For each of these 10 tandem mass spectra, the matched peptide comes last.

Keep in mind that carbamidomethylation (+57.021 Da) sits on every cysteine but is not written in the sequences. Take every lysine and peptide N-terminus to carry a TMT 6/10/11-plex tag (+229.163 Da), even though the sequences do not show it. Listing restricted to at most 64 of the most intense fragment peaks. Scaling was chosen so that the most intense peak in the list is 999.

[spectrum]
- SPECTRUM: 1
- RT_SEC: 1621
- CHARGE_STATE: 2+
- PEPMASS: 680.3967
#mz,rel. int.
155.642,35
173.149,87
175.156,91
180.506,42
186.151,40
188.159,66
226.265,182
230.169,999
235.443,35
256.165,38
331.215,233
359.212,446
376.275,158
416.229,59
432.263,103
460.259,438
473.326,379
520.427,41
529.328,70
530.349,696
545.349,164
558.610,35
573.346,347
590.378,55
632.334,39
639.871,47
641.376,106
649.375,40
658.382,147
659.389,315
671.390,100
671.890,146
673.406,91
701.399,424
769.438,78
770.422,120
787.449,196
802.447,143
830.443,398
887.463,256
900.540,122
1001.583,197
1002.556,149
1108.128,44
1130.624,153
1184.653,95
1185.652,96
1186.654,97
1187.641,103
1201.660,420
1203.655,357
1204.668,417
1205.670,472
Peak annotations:
- 376.275: y1 +K
- 473.326: y2 +P
- 530.349: y3 +G
- 659.389: y4 +E
- 787.449: y5 +Q
- 900.540: y6 +L
- 1001.583: y7 +T
- 359.212: b1 +E
- 460.259: b2 +T
- 573.346: b3 +L
- 701.399: b4 +Q
- 830.443: b5 +E
- 887.463: b6 +G
- 641.376: y4-H2O
- 769.438: y5-H2O
- 770.422: y5-NH3
- 331.215: a1
- 432.263: a2
- 545.349: a3
- 673.406: a4
- 802.447: a5
- 671.390: precursor-H2O 2+
- 671.890: precursor-NH3 2+
- 230.169: whole tag
Match: ETLQEGPK
Conf.: 99%
Modified residues: only the fixed ones; Chemical formula: C54[13C]8H104N12[15N]2O19; Calculated mass: 1358.7811 Da; Precursor mass error: -1.7 ppm

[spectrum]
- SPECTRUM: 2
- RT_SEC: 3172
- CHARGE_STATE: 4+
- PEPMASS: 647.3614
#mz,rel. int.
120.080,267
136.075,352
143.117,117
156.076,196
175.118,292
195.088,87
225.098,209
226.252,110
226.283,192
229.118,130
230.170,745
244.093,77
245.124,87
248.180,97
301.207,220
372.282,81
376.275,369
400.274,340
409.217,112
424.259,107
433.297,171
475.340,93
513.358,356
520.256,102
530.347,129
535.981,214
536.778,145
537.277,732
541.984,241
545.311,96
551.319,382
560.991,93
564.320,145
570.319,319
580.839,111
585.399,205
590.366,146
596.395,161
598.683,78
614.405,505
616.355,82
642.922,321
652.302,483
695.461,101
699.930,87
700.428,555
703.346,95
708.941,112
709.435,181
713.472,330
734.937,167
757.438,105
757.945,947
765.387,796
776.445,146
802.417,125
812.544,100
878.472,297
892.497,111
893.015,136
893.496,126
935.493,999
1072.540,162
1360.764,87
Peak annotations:
- 175.118: y1 +R
- 409.217: y3 +FS
- 537.277: y4 +Q
- 652.302: y5 +D
- 765.387: y6 +L
- 878.472: y7 +I
- 935.493: y8 +G
- 1072.540: y9 +H
- 536.778: y9 2+
- 301.207: b1 +A
- 400.274: b2 +V
- 513.358: b3 +L
- 614.405: b4 +T
- 713.472: b5 +V
- 812.544: b6 +V
- 585.399: b7 2+ +K
- 642.922: b8 2+ +D
- 700.428: b9 2+ +D
- 757.945: b10 2+ +D
- 551.319: b11 3+ +H
- 570.319: b12 3+ +G
- 245.124: y2-NH3
- 520.256: y4-NH3
- 596.395: b4-H2O
- 695.461: b5-H2O
- 372.282: a2
- 195.088: HG internal
- 229.118: LD internal
- 244.093: DQ internal
- 703.346: KDDD internal
- 120.080: imm(F)
- 230.170: whole tag
Match: AVLTVVKDDDHGILDQFSR
Conf.: 99%
Modified residues: only the fixed ones; Chemical formula: C109[13C]8H190N28[15N]2O35; Calculated mass: 2585.4219 Da; Precursor mass error: -2.1 ppm

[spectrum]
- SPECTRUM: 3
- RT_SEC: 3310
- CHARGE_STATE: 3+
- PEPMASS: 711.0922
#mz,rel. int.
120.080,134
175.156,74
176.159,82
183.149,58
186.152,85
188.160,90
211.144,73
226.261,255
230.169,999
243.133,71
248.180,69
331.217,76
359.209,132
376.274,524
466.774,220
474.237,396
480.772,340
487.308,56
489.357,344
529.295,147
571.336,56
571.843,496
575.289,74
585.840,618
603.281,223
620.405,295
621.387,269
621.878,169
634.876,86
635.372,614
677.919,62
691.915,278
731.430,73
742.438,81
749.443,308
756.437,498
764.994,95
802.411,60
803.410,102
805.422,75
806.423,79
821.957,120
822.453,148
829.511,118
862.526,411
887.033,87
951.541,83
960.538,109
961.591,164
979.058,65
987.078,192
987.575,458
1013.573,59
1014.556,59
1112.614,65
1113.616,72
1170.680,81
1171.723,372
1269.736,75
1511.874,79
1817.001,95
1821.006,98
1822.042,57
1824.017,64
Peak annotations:
- 376.274: y1 +K
- 489.357: y2 +L
- 620.405: y3 +M
- 749.443: y4 +E
- 862.526: y5 +L
- 961.591: y6 +V
- 1171.723: y8 +PL
- 764.994: y9 2+ +K
- 829.511: y10 2+ +E
- 887.033: y11 2+ +D
- 359.209: b1 +E
- 474.237: b2 +D
- 603.281: b3 +E
- 960.538: b4 +K
- 480.772: b4 2+
- 529.295: b5 2+ +P
- 1170.680: b6 +L
- 585.840: b6 2+
- 1269.736: b7 +V
- 635.372: b7 2+
- 691.915: b8 2+ +L
- 1511.874: b9 +E
- 756.437: b9 2+
- 821.957: b10 2+ +M
- 731.430: y4-H2O
- 331.217: a1
- 575.289: a3
- 183.149: PL-CO internal
- 211.144: PL internal
- 243.133: LE internal
- 487.308: EK internal
- 230.169: whole tag
- 822.453: b10 2+ M+1
Match: EDEKPLVLEMLK
Conf.: 99%
Modified residues: only the fixed ones; Chemical formula: C88[13C]12H170N17[15N]3O27S; Calculated mass: 2130.2579 Da; Precursor mass error: -1.4 ppm

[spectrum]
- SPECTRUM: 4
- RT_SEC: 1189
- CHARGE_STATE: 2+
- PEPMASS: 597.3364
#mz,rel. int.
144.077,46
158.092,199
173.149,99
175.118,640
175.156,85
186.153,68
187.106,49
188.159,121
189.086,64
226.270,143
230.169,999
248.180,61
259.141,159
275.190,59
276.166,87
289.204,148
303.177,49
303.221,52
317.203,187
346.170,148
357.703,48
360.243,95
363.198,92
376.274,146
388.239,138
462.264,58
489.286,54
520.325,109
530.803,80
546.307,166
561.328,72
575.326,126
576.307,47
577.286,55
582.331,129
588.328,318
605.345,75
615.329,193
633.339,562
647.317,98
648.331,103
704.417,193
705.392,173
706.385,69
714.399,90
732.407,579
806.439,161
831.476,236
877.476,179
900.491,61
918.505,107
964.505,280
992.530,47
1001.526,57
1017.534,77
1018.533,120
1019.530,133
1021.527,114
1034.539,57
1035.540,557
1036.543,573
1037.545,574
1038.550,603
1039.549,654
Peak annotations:
- 175.118: y1 +R
- 276.166: y2 +T
- 363.198: y3 +S
- 462.264: y4 +V
- 705.392: y7 +GSV
- 806.439: y8 +T
- 877.476: y9 +A
- 317.203: b1 +S
- 388.239: b2 +A
- 489.286: b3 +T
- 546.307: b4 +G
- 633.339: b5 +S
- 732.407: b6 +V
- 831.476: b7 +V
- 918.505: b8 +S
- 158.092: y1-NH3
- 259.141: y2-NH3
- 346.170: y3-NH3
- 615.329: b5-H2O
- 714.399: b6-H2O
- 900.491: b8-H2O
- 289.204: a1
- 360.243: a2
- 605.345: a5
- 704.417: a6
- 588.328: precursor-H2O 2+
- 187.106: SV internal
- 189.086: ST internal
- 230.169: whole tag
Match: SATGSVVSTR
Conf.: 99%
Modified residues: only the fixed ones; Chemical formula: C46[13C]4H89N14[15N]O18; Calculated mass: 1192.6615 Da; Precursor mass error: -2.7 ppm

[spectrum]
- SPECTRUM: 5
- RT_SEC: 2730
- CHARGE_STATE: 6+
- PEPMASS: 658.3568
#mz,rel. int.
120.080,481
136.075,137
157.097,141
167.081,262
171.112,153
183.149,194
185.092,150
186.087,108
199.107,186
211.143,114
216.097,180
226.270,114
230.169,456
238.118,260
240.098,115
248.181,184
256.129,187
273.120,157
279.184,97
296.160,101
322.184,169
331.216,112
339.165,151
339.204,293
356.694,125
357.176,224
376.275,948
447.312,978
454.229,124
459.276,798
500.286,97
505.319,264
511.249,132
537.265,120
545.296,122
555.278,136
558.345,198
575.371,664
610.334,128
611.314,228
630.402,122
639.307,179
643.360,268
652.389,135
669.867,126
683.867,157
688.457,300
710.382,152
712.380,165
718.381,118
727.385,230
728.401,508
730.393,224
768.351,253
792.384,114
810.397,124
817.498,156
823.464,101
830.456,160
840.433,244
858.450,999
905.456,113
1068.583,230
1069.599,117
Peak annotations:
- 376.275: y1 +K
- 447.312: y2 +A
- 575.371: y3 +Q
- 688.457: y4 +L
- 817.498: y5 +E
- 728.401: y11 2+
- 331.216: b1 +T
- 459.276: b2 +Q
- 643.360: b4 +PS
- 730.393: b5 +S
- 858.450: b6 +Q
- 1068.583: b8 +PL
- 558.345: y3-NH3
- 712.380: b5-H2O
- 840.433: b6-H2O
- 830.456: a6
- 157.097: PS-CO internal
- 167.081: PS-H2O internal
- 171.112: TP-CO internal
- 183.149: PL-CO internal
- 185.092: PS internal
- 186.087: GQ internal
- 199.107: TP internal
- 211.143: PL internal
- 216.097: SQ internal
- 238.118: PSA-H2O internal
- 256.129: PSA internal
- 273.120: QSG internal
- 296.160: PTP internal
- 339.204: QPL internal
- 357.176: PSAT internal
- 454.229: PSATP internal
- 511.249: PPTSQ internal
- 555.278: PSATPT internal
- 611.314: PLQSGQ internal
- 639.307: PPTSQQ internal
- 230.169: whole tag
Match: TQPSSQPLQSGQVLPSATPTPSAPPTSQQELQAK
Conf.: 90%
Modified residues: only the fixed ones; Chemical formula: C165[13C]8H284N44[15N]2O58; Calculated mass: 3944.0897 Da; Precursor mass error: +1.9 ppm

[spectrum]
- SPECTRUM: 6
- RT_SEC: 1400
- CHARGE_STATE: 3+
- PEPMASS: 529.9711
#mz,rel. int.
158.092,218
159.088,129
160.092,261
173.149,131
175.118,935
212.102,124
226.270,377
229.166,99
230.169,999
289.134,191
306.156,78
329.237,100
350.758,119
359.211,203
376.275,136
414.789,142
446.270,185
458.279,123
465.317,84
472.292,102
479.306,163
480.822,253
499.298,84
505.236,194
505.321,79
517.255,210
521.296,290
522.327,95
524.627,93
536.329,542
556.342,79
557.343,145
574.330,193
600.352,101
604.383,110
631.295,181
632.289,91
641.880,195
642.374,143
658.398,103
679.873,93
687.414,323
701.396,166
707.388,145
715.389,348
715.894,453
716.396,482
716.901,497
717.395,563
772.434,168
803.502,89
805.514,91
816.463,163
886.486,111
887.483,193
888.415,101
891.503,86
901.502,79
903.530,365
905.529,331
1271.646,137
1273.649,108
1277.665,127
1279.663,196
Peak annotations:
- 175.118: y1 +R
- 306.156: y2 +M
- 517.255: y4 +PN
- 631.295: y5 +N
- 888.415: y7 +QE
- 350.758: b2 2+ +LK
- 414.789: b3 2+ +Q
- 479.306: b4 2+ +E
- 536.329: b5 2+ +N
- 641.880: b7 2+ +PN
- 707.388: b8 2+ +M
- 158.092: y1-NH3
- 289.134: y2-NH3
- 230.169: whole tag
Match: LKQENPNMR
Conf.: 99%
Modified residues: only the fixed ones; Chemical formula: C62[13C]8H120N18[15N]2O19S; Calculated mass: 1586.8968 Da; Precursor mass error: -3.4 ppm

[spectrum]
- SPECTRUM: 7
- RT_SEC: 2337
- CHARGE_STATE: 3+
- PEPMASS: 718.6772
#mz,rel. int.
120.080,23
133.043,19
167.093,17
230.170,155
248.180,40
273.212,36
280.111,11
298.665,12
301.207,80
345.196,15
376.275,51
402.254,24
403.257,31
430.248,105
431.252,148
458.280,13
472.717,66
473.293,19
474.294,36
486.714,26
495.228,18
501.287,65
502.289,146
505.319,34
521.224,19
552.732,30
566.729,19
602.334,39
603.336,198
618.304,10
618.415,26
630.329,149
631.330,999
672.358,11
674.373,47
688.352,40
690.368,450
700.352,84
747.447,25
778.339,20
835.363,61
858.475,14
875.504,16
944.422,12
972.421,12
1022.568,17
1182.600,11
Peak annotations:
- 376.275: y1 +K
- 505.319: y2 +E
- 747.447: y4 +EL
- 875.504: y5 +Q
- 1022.568: y6 +F
- 1182.600: y7 +C
- 345.196: b1 +D
- 458.280: b2 +L
- 618.304: b3 +C
- 778.339: b4 +C
- 835.363: b5 +G
- 972.421: b6 +H
- 486.714: b6 2+
- 566.729: b7 2+ +C
- 858.475: y5-NH3
- 944.422: a6
- 120.080: imm(F)
- 133.043: imm(C(cam))
- 230.170: whole tag
Match: DLCCGHCFQELEK
Conf.: 90%
Modified residues: only the fixed ones; Chemical formula: C85[13C]8H146N22[15N]2O28S3; Calculated mass: 2153.0110 Da; Precursor mass error: -0.6 ppm

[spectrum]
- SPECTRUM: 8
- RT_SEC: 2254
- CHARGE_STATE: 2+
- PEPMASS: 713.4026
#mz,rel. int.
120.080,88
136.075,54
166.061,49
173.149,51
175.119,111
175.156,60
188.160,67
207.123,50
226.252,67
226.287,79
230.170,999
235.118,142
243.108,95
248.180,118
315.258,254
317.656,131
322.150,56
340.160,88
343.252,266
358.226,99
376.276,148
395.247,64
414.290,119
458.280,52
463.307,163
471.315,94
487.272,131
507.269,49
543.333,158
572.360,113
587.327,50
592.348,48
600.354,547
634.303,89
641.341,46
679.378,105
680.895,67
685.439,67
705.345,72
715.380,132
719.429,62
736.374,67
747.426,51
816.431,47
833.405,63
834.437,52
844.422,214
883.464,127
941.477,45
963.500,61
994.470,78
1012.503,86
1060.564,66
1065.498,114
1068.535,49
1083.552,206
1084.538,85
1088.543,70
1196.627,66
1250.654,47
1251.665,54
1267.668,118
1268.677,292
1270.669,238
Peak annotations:
- 376.276: y1 +K
- 463.307: y2 +S
- 592.348: y3 +E
- 679.378: y4 +S
- 883.464: y6 +GF
- 1012.503: y7 +E
- 1083.552: y8 +A
- 343.252: b1 +I
- 414.290: b2 +A
- 543.333: b3 +E
- 600.354: b4 +G
- 747.426: b5 +F
- 963.500: b7 +SE
- 816.431: b6-H2O
- 315.258: a1
- 572.360: a4
- 719.429: a5
- 120.080: imm(F)
- 230.170: whole tag
Match: IAEGFSESK
Conf.: 99%
Modified residues: only the fixed ones; Chemical formula: C58[13C]8H106N12[15N]2O20; Calculated mass: 1424.7917 Da; Precursor mass error: -0.7 ppm

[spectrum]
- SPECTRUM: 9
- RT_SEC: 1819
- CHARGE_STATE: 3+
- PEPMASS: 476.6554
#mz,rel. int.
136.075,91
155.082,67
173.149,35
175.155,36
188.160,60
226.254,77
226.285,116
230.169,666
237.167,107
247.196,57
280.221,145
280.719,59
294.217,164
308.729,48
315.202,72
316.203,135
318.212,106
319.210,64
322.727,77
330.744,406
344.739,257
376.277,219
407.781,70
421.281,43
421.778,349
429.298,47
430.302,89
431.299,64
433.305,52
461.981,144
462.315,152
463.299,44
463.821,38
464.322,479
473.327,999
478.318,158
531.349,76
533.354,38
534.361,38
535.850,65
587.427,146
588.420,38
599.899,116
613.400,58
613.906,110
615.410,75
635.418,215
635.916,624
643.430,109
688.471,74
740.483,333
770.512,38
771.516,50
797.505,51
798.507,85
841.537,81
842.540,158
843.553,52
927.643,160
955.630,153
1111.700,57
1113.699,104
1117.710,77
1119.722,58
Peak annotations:
- 376.277: y1 +K
- 473.327: y2 +P
- 237.167: y2 2+
- 643.430: y4 +GL
- 740.483: y5 +P
- 841.537: y6 +T
- 587.427: b1 +K
- 294.217: b1 2+
- 688.471: b2 +T
- 344.739: b2 2+
- 842.540: b4 +PG
- 421.778: b4 2+
- 955.630: b5 +L
- 478.318: b5 2+
- 230.169: whole tag
Match: KTPGLPK
Conf.: 99%
Modified residues: only the fixed ones; Chemical formula: C58[13C]12H121N12[15N]3O15; Calculated mass: 1426.9480 Da; Precursor mass error: -2.6 ppm

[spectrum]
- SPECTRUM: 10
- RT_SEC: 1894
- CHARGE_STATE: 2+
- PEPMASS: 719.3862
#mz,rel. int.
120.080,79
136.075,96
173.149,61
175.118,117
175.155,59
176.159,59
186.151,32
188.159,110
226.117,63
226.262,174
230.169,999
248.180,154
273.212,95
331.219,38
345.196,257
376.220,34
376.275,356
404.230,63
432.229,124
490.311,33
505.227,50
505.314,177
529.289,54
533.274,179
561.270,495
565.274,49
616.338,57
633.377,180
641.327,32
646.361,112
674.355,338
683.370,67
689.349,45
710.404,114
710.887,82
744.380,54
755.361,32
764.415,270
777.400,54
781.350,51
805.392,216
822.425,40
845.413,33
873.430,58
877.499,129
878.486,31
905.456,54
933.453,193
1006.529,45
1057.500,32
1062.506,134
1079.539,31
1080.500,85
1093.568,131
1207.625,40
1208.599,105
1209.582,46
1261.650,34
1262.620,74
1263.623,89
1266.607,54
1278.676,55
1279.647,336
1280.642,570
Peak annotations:
- 376.275: y1 +K
- 505.314: y2 +E
- 633.377: y3 +Q
- 764.415: y4 +M
- 877.499: y5 +I
- 1093.568: y7 +SE
- 345.196: b1 +D
- 432.229: b2 +S
- 561.270: b3 +E
- 674.355: b4 +I
- 805.392: b5 +M
- 933.453: b6 +Q
- 404.230: a2
- 533.274: a3
- 646.361: a4
- 777.400: a5
- 905.456: a6
- 230.169: whole tag
Match: DSEIMQEK
Conf.: 99%
Modified residues: only the fixed ones; Chemical formula: C55[13C]8H106N12[15N]2O21S; Calculated mass: 1436.7587 Da; Precursor mass error: -0.6 ppm

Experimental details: Sample organism: Homo sapiens. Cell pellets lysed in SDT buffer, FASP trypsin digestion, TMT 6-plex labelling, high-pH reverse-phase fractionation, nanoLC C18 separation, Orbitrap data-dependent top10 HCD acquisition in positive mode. Experimental condition: strain: SaOS-2; material: osteosarcoma cells; tmt mix: MST4 overexpression and empty vector control, three replicates each. Proteins were digested with trypsin. Instrument = Orbitrap Fusion; fragmentation = HCD.